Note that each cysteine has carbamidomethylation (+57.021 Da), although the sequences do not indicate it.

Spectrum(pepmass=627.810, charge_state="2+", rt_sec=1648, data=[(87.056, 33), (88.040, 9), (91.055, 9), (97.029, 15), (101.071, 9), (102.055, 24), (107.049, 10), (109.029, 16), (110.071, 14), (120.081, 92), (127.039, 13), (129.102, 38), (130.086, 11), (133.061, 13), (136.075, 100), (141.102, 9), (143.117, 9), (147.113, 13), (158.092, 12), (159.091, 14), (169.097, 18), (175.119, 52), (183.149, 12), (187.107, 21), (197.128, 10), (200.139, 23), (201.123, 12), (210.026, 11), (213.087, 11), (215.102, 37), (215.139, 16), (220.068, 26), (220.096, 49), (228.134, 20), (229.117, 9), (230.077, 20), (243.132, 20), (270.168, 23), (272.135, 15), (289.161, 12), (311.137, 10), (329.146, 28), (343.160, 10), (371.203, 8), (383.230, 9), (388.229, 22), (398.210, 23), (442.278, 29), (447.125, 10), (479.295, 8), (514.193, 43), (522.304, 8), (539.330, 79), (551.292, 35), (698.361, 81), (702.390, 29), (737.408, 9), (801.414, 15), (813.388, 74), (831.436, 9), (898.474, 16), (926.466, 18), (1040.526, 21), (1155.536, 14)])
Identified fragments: 175.119 [y1+], 289.161 [y2+], 388.229 [y3+], 551.292 [y4+], 698.361 [y5+], 813.388 [y6+], 926.466 [y7+], 1155.536 [y9+], 215.102 [b2+], 329.146 [b3+], 158.092 [y1-NH3+], 272.135 [y2-NH3+], 371.203 [y3-NH3+], 311.137 [b3-H2O+], 187.107 [a2+], 200.139 [internal NL-CO], 201.123 [internal LD-CO], 228.134 [internal NL], 229.117 [internal LD], 230.077 [internal DN], 343.160 [internal DNL], 87.056 [imm(N)], 88.040 [imm(D)], 120.081 [imm(F)], 136.075 [imm(Y)]
ID: VDNLDFYVNR, almost certain, 99%
Modified residues: none; Formula: C56H83N15O18; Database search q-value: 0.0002; From protein: Niemann-Pick type C1-related protein (NCR1, Q8I266); Organism: Plasmodium falciparum; Precursor neutral mass: 1253.605 Da

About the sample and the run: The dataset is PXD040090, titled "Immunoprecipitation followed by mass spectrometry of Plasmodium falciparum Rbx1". The sample comes from Plasmodium falciparum 3D7. Digestion: trypsin. MS2 spectra: HCD, acquired on Q Exactive HF.